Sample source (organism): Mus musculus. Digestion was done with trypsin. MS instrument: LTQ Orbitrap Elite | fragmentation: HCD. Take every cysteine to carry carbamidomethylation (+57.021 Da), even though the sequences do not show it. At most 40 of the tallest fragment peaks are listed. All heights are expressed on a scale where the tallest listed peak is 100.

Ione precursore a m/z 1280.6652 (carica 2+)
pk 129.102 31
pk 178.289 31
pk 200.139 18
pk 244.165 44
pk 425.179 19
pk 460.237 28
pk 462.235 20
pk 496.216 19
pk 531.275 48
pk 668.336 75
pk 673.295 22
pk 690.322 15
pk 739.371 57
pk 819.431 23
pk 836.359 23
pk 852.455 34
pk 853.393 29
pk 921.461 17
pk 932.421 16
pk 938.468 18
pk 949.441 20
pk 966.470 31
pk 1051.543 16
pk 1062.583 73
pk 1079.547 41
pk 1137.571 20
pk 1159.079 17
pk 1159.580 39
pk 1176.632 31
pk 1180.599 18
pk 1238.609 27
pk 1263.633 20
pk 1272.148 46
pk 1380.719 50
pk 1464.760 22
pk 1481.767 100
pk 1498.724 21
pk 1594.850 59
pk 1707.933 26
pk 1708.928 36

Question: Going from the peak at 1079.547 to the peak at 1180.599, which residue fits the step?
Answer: Here the gap is 101.052, a match for threonine (T) with its residue mass of 101.048.

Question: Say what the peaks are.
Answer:
244.165 y2
460.237 y4
531.275 y5
668.336 y6
739.371 y7
852.455 y8
1062.583 y10
1176.632 y11
1380.719 y13
1481.767 y14
1594.850 y15
1707.933 y16
200.139 b2
462.235 b4
690.322 b6
966.470 b8
1079.547 b9
1180.599 b10
1498.724 b13
1159.079 b21++
129.102 y1-H2O
673.295 b6-NH3
836.359 b7-NH3
949.441 b8-NH3
938.468 a8
1272.148 prec-NH3++
425.179 internal HASE
1159.580 b21++ iso1
1708.928 y16 iso1

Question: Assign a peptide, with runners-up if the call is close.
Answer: AKFDNNYLITGFNPILAHASEPK 99%